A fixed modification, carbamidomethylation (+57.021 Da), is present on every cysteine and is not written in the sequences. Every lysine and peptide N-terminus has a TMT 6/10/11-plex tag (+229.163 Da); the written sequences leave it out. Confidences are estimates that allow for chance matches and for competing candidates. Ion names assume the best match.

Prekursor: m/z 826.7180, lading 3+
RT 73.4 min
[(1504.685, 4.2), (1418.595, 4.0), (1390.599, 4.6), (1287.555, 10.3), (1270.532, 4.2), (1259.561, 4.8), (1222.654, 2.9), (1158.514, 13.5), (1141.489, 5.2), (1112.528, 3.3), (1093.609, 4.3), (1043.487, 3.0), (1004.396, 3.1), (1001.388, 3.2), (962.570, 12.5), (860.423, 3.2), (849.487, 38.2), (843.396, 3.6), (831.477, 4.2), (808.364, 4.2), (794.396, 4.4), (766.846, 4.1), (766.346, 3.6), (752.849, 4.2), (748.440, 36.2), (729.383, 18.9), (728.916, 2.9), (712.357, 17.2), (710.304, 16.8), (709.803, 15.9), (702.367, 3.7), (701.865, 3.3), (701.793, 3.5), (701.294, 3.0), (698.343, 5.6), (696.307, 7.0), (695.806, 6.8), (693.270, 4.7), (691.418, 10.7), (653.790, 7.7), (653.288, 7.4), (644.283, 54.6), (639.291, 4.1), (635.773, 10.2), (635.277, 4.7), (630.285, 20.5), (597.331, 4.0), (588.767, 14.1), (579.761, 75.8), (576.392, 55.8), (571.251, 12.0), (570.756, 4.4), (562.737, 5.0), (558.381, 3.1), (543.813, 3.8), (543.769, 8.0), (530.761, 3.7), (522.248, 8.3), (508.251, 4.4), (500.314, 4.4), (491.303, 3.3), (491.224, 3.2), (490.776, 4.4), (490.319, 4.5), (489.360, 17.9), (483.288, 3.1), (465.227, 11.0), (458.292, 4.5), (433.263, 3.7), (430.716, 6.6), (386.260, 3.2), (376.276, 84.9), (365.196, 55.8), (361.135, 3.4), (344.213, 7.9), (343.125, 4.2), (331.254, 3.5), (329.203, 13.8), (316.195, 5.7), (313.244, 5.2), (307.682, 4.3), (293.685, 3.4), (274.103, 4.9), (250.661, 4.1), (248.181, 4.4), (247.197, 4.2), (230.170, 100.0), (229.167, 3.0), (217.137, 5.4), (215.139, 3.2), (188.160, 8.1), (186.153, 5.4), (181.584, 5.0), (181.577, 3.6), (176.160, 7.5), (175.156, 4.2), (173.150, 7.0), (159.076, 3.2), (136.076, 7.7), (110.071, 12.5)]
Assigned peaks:
376.28 → y1
489.36 → y2
576.39 → y3
691.42 → y4
748.44 → y5
849.49 → y6
962.57 → y7
1093.61 → y8
1222.65 → y9
344.21 → b1
500.31 → b2
250.66 → b2^2+
307.68 → b3^2+
729.38 → b4
365.20 → b4^2+
860.42 → b5
430.72 → b5^2+
693.27 → b9^2+
558.38 → y3-18
831.48 → y6-18
483.29 → b2-17
597.33 → b3-17
712.36 → b4-17
843.40 → b5-17
465.23 → b6-98^2+
1043.49 → b7-98
522.25 → b7-98^2+
1158.51 → b8-98
579.76 → b8-98^2+
1287.56 → b9-98
644.28 → b9-98^2+
1418.60 → b10-98
709.80 → b10-98^2+
766.35 → b11-98^2+
159.08 → internal TG
215.14 → internal LT
274.10 → internal TGD
361.14 → internal TGDS
230.17 → whole tag
710.30 → b10-98^2+ isotope
766.85 → b11-98^2+ isotope
Top candidate: NRNDMS[Phospho]NDEMLTGDSIK (confidence 0.99)
PTMs: phosphorylation on S6; Molecular formula: C91[13C]8H167N26[15N]2O39PS2; Calculated monoisotopic mass: 2477.1333 Da; Precursor error: -0.5 ppm; Share of listed intensity explained: 69%; Bonds covered: 14 of 16; Neutral mass: 2477.132 Da; Residues the ladder does not order: S6-D8

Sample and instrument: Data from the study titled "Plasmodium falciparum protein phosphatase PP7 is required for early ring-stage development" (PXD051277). Sample species: Plasmodium falciparum 3D7. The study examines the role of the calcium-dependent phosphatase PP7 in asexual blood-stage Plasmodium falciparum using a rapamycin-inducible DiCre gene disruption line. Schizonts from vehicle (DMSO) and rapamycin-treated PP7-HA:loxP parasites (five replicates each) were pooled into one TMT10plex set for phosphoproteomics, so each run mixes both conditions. The sample: strain: 3D7 DiCre PP7-HA:loxP; material: schizonts (saponin-lysed parasite pellet); medium: RPMI 1640 with Albumax II in human erythrocytes; extract: SMOAC phosphopeptide enrichment, basic reversed-phase fractionation; tmt channels: vehicle (DMSO) vs rapamycin-induced PP7 disruption, 5 each; fraction: fraction 4. Protease: trypsin. Instrument: Orbitrap Eclipse, HCD.